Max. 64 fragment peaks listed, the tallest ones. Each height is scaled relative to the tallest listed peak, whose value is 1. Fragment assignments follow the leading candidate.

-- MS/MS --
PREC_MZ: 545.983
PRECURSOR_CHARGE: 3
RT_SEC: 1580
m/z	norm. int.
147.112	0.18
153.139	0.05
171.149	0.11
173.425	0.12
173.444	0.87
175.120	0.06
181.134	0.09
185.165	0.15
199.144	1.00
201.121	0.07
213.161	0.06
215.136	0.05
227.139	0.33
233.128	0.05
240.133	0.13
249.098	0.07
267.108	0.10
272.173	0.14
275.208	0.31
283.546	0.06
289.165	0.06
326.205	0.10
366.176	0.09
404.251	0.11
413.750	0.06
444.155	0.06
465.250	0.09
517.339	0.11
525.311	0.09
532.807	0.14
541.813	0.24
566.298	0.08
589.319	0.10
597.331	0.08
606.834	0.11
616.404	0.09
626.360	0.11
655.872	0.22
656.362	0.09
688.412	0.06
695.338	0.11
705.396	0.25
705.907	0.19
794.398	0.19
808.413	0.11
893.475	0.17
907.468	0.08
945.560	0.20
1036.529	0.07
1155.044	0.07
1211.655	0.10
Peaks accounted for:
147.112 y1 +K
275.208 y2 +K
404.251 y3 +E
517.339 y4 +I
616.404 y5 +V
945.560 y8 +SEL
541.813 y9 2+ +H
1211.655 y10 +E
655.872 y11 2+ +V
705.396 y12 2+ +V
227.139 b2 +(+42.01)-AL
326.205 b3 +V
907.468 b8
532.807 y9-H2O 2+
597.331 y10-H2O 2+
199.144 a2
185.165 internal LV-CO
213.161 internal LV
249.098 internal EH-H2O
267.108 internal EH
366.176 internal VEH
Best match: (+42.01)-ALVVEHSELVIEKK (confidence 0.85)
Modified residues: acetylation on the N-terminus
Elemental formula: C74H126N18O23
Share of listed intensity explained: 52%
Source protein: Phosphoenolpyruvate-protein phosphotransferase (ptsI, Q183J1)
Protein positions: 17-30
Taxon: Clostridioides difficile
Observed mass: 1634.927 Da
Residues the ladder does not order: A1-L2, S7-E8

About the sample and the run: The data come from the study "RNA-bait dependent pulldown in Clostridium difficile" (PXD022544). Sample from Clostridioides difficile 630. RNA-binding proteins of Clostridium difficile strain 630 were captured from cell lysate with biotinylated bait RNAs on streptavidin beads and identified by mass spectrometry. Bait RNAs coupled to adaptor-biotin streptavidin Dynabeads M-270; lysate applied, washed, eluted with LDS sample buffer; LC-MS/MS on Orbitrap Fusion. Digestion: trypsin. Instrument used: Orbitrap Fusion. Fragmentation used: HCD.